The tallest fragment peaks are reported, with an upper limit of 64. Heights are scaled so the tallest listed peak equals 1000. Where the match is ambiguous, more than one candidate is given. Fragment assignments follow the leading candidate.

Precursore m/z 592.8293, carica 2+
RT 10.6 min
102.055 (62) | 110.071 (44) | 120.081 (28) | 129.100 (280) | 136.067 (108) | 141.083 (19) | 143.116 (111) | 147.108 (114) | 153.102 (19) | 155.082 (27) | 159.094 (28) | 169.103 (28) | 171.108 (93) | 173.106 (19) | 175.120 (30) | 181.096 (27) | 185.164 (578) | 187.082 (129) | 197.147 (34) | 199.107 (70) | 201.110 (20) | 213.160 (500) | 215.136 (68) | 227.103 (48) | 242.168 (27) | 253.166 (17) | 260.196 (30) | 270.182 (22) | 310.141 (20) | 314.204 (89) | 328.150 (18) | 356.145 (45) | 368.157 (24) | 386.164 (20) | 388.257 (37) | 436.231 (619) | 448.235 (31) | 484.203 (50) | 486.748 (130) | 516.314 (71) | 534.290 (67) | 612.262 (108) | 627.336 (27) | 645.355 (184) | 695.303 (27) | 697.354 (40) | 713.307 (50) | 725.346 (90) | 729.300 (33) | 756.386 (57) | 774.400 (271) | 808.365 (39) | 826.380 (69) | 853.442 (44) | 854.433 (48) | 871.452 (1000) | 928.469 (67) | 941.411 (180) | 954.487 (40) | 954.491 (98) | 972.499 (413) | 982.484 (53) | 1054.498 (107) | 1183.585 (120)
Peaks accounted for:
y2 +LK: 260.196
y3 +Q: 388.257
y4 +Q: 516.314
y5 +E: 645.355
y6 +E: 774.400
y7 +P: 871.452
y7²⁺: 436.231
y8 +T: 972.499
y8²⁺: 486.748
b2 +VL: 213.160
b3 +T: 314.204
y6-H2O: 756.386
y7-H2O: 853.442
y7-NH3: 854.433
y8-H2O: 954.491
y9-H2O²⁺: 534.290
a2: 185.164
internal TP-H2O: 181.096
internal TP: 199.107
internal PE: 227.103
internal TPE-H2O: 310.141
internal TPE: 328.150
internal PEE: 356.145
internal EQQ-H2O: 368.157
internal EQQ: 386.164
internal PEEQ: 484.203
internal PEEQQ: 612.262
internal PEEQQL: 725.346
imm. E: 102.055
Ranking:
1. VLTPEEQQLK, probability 99%
Mods: none; Molecular formula: C52H89N13O18; Precursor mass error: -0.7 ppm; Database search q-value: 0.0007; Precursor neutral mass: 1183.644 Da

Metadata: The protease here was trypsin.